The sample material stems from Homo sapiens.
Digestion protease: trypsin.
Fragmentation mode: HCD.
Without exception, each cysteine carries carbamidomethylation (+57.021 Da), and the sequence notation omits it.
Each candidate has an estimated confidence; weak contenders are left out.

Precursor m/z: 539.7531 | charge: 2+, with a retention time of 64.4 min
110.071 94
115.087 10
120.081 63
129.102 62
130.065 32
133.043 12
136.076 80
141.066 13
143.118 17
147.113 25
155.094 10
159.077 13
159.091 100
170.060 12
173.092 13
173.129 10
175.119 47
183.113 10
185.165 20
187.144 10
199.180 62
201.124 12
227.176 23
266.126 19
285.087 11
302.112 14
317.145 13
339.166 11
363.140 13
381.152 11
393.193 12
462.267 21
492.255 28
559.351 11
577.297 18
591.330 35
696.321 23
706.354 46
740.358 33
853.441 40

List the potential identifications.
- ADWDVVMSR (99%)

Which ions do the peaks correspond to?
[(159.077, "a2"), (159.091, "imm W"), (175.119, "y1"), (393.193, "y3"), (492.255, "y4"), (591.330, "y5"), (706.354, "y6")]